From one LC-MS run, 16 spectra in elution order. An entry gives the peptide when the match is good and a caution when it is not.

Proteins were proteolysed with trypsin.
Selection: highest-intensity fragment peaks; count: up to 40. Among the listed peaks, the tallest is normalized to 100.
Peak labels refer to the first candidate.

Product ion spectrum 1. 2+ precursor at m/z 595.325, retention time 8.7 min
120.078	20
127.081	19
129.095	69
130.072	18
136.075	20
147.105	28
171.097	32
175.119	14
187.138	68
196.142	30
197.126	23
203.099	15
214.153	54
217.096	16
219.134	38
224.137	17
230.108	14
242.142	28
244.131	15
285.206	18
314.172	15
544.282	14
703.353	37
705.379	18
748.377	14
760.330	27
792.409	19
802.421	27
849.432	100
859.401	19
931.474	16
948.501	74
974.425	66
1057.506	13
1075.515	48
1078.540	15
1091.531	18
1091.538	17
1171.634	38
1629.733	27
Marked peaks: a2 214.153 | b2-H2O 224.137 | VGS internal 244.131 | y6 705.379 | y7 792.409 | y8 849.432 | y9-NH3 931.474 | y9 948.501
ID: QIVGSSLQETK
Confidence: good
Alternative assignments: none
Modifications: none
Observed mass: 1188.635 Da

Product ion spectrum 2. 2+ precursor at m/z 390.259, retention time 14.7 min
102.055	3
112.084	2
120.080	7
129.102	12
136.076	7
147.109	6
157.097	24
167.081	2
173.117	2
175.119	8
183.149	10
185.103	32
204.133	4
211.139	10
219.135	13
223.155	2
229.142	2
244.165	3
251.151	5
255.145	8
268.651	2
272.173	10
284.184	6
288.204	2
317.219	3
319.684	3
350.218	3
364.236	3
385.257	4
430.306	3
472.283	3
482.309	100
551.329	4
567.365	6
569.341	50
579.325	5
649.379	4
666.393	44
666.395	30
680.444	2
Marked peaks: y1-H2O 129.102 | y2 204.133 | y5^2 284.184 | y3 317.219 | b3 350.218 | y4 430.306 | y5 567.365 | y6 680.444
ID: VLHLLGK
Confidence: good
Alternative assignments: none
Modifications: none
Observed mass: 778.503 Da
Further peaks fit a co-eluting peptide: IPSPLPR/2 at m/z 390.24, with y1 175.119 | y2 272.173 | y3 385.257 | y4 482.309 | y5 569.341 | y6 666.393

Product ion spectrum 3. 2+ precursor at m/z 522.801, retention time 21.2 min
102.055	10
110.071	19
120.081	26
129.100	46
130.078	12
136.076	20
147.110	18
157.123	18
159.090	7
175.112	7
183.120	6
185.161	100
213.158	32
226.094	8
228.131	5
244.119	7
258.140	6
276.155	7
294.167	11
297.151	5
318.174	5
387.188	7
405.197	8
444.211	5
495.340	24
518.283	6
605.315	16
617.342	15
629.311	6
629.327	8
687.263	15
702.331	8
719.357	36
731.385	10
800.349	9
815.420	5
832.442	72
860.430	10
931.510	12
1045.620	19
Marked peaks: imm E 102.055 | b2 213.158 | y2 276.155 | y3-H2O 387.188 | y3 405.197 | NSLE internal 444.211 | y4 518.283 | y5 605.315 | y6-NH3 702.331 | y6 719.357 | y7-NH3 815.420 | y7 832.442 | y8 931.510
ID: LVINSLEEK
Confidence: firm
Alternative assignments: none
Modifications: none
Observed mass: 1043.587 Da

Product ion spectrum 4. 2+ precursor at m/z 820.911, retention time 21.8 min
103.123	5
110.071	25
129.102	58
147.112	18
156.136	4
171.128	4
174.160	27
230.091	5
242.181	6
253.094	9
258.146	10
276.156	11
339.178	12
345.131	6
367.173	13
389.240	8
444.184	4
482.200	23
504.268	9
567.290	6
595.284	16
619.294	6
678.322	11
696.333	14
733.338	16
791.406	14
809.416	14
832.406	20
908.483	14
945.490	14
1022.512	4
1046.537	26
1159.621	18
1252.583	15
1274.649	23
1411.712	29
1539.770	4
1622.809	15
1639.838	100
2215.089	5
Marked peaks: imm H 110.071 | y1-H2O 129.102 | y1 147.112 | HD internal 253.094 | y2-H2O 258.146 | y2 276.156 | a4 339.178 | b4 367.173 | y3 389.240 | b5 482.200 | y4 504.268 | a6 567.290 | b6 595.284 | y5 619.294 | b7-H2O 678.322 | b7 696.333 | y6 733.338 | b8-H2O 791.406 | b8 809.416 | y7 832.406 | b9 908.483 | y8 945.490 | y9 1046.537 | y10 1159.621 | b12 1252.583 | y11 1274.649 | y12 1411.712 | y14 1539.770
ID: TGAHDLTIVNDDLEK
Confidence: firm
Alternative assignments: none
Modifications: none
Observed mass: 1639.807 Da

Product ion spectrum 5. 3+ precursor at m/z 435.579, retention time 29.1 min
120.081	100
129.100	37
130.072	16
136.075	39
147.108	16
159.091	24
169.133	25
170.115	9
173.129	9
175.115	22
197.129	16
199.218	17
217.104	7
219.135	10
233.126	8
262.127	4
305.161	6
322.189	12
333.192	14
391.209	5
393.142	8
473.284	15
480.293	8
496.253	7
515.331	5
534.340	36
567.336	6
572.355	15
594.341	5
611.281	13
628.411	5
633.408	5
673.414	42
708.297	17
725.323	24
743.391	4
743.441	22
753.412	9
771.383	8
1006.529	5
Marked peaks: imm F 120.081 | y2-NH3 305.161 | y2 322.189 | y4 534.340 | y5 633.408 | a7 743.391 | b7 771.383 | y8 1006.529
ID: LGKEDEVVLFR
Confidence: good
Alternative assignments: none
Modifications: none
Observed mass: 1303.715 Da

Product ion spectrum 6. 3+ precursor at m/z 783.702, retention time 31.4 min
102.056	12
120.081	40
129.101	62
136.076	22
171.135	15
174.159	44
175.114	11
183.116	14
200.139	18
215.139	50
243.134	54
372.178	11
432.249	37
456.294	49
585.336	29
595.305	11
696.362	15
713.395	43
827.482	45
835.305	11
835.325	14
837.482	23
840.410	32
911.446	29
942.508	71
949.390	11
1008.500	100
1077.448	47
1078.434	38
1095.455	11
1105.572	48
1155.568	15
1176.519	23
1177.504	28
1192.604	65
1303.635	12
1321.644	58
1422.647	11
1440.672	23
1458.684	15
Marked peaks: imm E 102.056 | imm F 120.081 | y1-H2O 129.101 | imm Y 136.076 | a2 200.139 | y4 432.249 | y5 595.305 | y6 696.362 | b7-H2O 835.325 | y8 840.410 | y9 911.446 | b8-NH3 949.390 | y10 1008.500 | b9-H2O 1077.448 | b9-NH3 1078.434 | b9 1095.455 | y11 1155.568 | b10-H2O 1176.519 | b10-NH3 1177.504
ID: QVEDEDHLEVFPAGSTYPSTK
Confidence: good
Alternative assignments: none
Modifications: none
Observed mass: 2348.084 Da

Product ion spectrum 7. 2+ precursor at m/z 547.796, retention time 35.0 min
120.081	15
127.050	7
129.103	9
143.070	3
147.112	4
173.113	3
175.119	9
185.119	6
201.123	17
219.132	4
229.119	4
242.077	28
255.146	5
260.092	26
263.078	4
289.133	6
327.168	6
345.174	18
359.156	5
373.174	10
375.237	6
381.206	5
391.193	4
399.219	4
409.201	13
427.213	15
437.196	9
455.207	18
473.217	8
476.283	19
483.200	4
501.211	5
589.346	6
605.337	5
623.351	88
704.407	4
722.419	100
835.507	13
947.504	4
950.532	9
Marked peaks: imm F 120.081 | b2-H2O 127.050 | y1 175.119 | SI internal 201.123 | DI internal 229.119 | b3-H2O 242.077 | b3 260.092 | b4 373.174 | y3 375.237 | y4 476.283 | y5-H2O 605.337 | y5 623.351 | y6-H2O 704.407 | y6 722.419 | y7 835.507 | y8 950.532
ID: GSDIVFTSIR
Confidence: firm
Alternative assignments: none
Modifications: none
Observed mass: 1093.577 Da

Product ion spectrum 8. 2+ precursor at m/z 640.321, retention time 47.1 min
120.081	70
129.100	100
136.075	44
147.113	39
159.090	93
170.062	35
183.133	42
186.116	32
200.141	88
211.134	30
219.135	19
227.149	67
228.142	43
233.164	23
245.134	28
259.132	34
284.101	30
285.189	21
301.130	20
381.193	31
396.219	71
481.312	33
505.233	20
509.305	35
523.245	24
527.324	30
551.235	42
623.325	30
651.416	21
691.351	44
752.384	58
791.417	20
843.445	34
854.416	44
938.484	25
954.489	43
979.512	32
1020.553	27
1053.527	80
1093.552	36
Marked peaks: imm F 120.081 | y1 147.113 | imm W 159.090 | b2-NH3 284.101 | b2 301.130 | b5-H2O 623.325 | y6 752.384 | y8 979.512 | y9 1093.552
ID: WNNLLEESFK
Confidence: good
Alternative assignments: none
Modifications: none
Observed mass: 1278.627 Da

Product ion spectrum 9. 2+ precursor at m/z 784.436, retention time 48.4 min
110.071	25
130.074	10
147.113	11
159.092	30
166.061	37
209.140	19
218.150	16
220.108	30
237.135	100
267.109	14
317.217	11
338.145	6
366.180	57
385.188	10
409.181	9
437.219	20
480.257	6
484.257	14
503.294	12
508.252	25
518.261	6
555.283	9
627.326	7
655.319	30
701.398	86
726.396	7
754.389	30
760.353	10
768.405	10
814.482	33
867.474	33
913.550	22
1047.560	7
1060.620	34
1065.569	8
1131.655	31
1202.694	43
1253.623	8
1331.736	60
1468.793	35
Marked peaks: imm H 110.071 | y1 147.113 | imm W 159.092 | a2 209.140 | y2 218.150 | b2 237.135 | HE internal 267.109 | y3 317.217 | HEA internal 338.145 | b3 366.180 | PTW internal 385.188 | HEAA internal 409.181 | b4 437.219 | a5 480.257 | PTWV internal 484.257 | y4 503.294 | b5 508.252 | a6 627.326 | b6 655.319 | y6 701.398 | a7 726.396 | b7 754.389 | y7 814.482 | b8 867.474 | y8 913.550 | b10-H2O 1047.560 | y9 1060.620 | b10 1065.569 | y10 1131.655 | y11 1202.694 | y12 1331.736 | y13 1468.793
ID: VHEAAFVLPTWVAK
Confidence: firm
Alternative assignments: none
Modifications: none
Observed mass: 1566.857 Da

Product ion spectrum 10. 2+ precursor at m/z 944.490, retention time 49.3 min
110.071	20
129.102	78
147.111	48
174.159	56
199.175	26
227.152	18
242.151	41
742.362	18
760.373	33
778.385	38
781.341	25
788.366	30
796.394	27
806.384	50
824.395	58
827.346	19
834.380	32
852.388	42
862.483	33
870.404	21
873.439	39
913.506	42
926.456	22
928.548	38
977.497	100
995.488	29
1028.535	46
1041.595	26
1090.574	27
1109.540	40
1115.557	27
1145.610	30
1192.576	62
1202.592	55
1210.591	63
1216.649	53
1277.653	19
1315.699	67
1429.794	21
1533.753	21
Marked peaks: y1-H2O 129.102 | y1 147.111 | b3 242.151 | y9 1028.535 | y10 1115.557 | y11 1202.592 | y12 1315.699 | y14 1533.753
ID: GLAISMISSPEDEQVLAK
Confidence: good
Alternative assignments: none
Modifications: none
Observed mass: 1886.965 Da

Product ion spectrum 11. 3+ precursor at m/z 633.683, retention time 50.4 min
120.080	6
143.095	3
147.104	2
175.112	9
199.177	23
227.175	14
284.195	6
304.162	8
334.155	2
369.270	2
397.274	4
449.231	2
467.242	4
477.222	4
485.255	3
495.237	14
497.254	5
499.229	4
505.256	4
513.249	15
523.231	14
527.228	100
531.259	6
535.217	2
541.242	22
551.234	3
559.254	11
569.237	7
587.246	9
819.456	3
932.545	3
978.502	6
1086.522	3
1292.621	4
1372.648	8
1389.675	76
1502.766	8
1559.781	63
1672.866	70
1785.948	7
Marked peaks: imm F 120.080 | a2 199.177 | b2 227.175 | LIG internal 284.195 | y2 304.162 | y7 978.502 | y10 1292.621 | y11-NH3 1372.648 | y11 1389.675 | y12 1502.766 | y13 1559.781 | y14 1672.866 | y15 1785.948
ID: LLIGLPAQDELRFEER
Confidence: firm
Alternative assignments: none
Modifications: none
Observed mass: 1898.027 Da

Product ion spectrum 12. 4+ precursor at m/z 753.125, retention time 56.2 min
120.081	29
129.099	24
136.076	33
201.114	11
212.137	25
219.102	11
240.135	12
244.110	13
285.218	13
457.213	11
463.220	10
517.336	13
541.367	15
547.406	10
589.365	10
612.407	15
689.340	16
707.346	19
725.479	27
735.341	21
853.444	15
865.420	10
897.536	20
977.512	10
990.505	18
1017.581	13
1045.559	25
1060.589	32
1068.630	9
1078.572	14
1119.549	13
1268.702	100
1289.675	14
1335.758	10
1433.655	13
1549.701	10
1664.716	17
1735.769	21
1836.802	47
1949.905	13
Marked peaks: imm F 120.081 | imm Y 136.076 | y7 853.444 | b8 897.536 | y8 990.505 | b9 1060.589 | y9 1119.549 | y12 1549.701 | y13 1664.716 | y14 1735.769 | y15 1836.802 | y16 1949.905
ID: LVRPQVFGYITADDEWEHYSSELVR
Confidence: good
Alternative assignments: none
Modifications: none
Observed mass: 3008.471 Da

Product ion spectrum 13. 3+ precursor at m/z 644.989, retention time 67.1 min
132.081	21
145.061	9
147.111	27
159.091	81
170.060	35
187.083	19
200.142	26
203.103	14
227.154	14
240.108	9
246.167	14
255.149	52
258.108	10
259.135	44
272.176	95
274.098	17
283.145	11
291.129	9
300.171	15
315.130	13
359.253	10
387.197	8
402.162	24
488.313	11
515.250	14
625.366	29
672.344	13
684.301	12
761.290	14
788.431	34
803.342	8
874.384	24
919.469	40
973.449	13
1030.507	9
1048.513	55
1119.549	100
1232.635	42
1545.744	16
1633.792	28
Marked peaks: SG internal 145.061 | y1 147.111 | imm W 159.091 | EQ internal 258.108 | a2 272.176 | b2 300.171 | GEQ internal 315.130 | SGEQ internal 402.162 | y4 488.313 | y5 625.366 | b6-NH3 684.301 | y6 788.431 | y7 919.469 | y8-H2O 1030.507 | y8 1048.513 | y9 1119.549 | y10 1232.635 | y14 1633.792
ID: WLSGEQLAEMYHELVK
Confidence: firm
Alternative assignments: none
Modifications: none
Observed mass: 1931.945 Da

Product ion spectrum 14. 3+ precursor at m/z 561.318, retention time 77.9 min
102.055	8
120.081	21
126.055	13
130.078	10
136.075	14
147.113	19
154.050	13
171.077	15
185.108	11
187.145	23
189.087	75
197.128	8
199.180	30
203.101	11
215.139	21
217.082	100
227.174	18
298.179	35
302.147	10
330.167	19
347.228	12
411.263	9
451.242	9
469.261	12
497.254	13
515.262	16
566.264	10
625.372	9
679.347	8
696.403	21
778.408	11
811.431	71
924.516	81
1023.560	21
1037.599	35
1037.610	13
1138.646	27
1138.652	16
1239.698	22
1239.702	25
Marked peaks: imm E 102.055 | y1 147.113 | LT-CO internal 187.145 | a2 189.087 | LT-H2O internal 197.128 | IL-CO internal 199.180 | TT internal 203.101 | LT internal 215.139 | b2 217.082 | IL internal 227.174 | b3 330.167 | y5 625.372 | y6 696.403 | y7 811.431 | y8 924.516 | y9 1037.599 | y10 1138.646 | y11 1239.698
ID: SEILTTLIDALHEVK
Confidence: firm
Alternative assignments: none
Modifications: none
Observed mass: 1680.932 Da

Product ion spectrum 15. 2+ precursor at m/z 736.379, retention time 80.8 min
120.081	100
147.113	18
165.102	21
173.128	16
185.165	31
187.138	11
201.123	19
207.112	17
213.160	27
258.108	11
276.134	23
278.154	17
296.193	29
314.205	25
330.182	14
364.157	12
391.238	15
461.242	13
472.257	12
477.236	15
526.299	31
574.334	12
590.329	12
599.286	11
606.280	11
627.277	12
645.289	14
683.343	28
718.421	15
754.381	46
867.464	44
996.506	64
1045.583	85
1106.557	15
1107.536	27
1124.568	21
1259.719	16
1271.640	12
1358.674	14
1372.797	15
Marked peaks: imm F 120.081 | y1 147.113 | a2 173.128 | b2 201.123 | QE internal 258.108 | FQ internal 276.134 | y2 278.154 | b3-H2O 330.182 | y3 391.238 | ELAY internal 477.236 | y5 683.343 | y6 754.381 | y7 867.464 | y8 996.506 | y9-H2O 1106.557 | y9-NH3 1107.536 | y9 1124.568 | y10 1271.640 | y11 1358.674
ID: LSFQELAYEIMK
Confidence: firm
Alternative assignments: none
Modifications: none
Observed mass: 1470.743 Da

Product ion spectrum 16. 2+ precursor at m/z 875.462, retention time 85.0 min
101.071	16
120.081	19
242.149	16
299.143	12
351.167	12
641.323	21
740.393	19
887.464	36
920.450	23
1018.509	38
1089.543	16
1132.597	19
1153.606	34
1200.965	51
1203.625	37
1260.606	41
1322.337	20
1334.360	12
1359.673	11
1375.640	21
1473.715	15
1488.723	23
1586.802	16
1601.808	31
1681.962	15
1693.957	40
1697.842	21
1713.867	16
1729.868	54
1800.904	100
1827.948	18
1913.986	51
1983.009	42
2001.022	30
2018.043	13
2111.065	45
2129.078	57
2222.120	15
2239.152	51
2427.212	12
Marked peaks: imm Q 101.071 | imm F 120.081 | y6-H2O 641.323 | y8 920.450 | y10 1132.597 | y11 1203.625 | b15-NH3 1586.802
ID: TGIFQALVNFVNDPSK
Confidence: tentative
Alternative assignments: none
Observed mass: 1748.909 Da